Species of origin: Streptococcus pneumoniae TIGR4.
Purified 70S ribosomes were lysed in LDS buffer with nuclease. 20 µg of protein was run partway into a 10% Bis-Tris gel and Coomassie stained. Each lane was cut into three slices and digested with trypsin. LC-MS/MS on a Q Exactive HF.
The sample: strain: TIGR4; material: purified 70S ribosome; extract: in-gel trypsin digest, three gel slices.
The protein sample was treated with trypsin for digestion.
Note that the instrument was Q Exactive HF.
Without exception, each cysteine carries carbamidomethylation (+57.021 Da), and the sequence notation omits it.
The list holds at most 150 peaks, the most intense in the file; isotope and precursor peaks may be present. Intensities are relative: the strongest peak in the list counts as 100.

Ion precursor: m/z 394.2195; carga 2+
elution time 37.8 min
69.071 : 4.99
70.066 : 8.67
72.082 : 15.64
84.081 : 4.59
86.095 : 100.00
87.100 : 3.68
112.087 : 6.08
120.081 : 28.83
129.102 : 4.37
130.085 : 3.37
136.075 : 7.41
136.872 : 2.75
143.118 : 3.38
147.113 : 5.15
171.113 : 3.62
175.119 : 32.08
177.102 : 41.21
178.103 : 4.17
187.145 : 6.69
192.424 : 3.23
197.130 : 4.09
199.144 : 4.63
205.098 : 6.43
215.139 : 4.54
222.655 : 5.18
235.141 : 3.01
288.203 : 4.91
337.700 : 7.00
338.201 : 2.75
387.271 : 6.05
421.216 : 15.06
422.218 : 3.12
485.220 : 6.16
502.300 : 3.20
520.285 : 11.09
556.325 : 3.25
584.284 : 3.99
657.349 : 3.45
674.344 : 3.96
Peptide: LGDDVIR, very strong
Monoisotopic mass: 786.4236 Da; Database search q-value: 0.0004; Species: Streptococcus pneumoniae; Residues the ladder does not order: none
Fragment matches:
* 72.082 = imm. V
* 86.095 = imm. L/I
* 87.100 = imm. L/I 13C
* 112.087 = imm. R-NH3
* 143.118 = a2
* 171.113 = b2
* 175.119 = y1
* 288.203 = y2
* 387.271 = y3
* 502.300 = y4
* 674.344 = y6